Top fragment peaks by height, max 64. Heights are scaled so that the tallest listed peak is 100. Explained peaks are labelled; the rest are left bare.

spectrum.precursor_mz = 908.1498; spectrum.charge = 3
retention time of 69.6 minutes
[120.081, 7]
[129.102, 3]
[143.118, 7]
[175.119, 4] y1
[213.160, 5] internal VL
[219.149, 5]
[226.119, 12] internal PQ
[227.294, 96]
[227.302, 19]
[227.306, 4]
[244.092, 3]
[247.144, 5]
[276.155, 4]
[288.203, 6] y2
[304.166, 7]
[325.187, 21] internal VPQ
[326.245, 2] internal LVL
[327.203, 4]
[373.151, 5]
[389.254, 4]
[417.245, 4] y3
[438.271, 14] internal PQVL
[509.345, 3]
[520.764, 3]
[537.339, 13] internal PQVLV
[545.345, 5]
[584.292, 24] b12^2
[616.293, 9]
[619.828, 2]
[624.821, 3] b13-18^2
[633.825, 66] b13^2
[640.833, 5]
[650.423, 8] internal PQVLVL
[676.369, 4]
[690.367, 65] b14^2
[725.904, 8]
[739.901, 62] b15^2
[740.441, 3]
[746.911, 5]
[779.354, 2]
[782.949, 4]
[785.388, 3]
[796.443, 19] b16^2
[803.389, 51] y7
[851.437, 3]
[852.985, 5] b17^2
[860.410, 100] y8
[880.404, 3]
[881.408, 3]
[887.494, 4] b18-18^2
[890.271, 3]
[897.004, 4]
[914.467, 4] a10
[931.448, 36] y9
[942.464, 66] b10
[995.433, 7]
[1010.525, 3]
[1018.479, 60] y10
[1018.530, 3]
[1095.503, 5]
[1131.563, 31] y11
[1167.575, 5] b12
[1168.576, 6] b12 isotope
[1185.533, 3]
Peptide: AGGSRVEEGVPQVLVLISAGPSSDEIR
Conf.: 0.99
Precursor error: -0.8 ppm; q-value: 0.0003; Order taken from the database: A1-V10, P11-Q12, P21-D24

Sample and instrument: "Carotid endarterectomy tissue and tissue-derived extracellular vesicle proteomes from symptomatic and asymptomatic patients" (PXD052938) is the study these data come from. Biological source: Homo sapiens. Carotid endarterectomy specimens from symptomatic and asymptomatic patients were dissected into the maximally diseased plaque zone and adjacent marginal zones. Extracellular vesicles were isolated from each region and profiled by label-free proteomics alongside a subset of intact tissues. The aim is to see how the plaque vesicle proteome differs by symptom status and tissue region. Protein digestion was performed with trypsin. Acquisition: HCD on Orbitrap Exploris 480.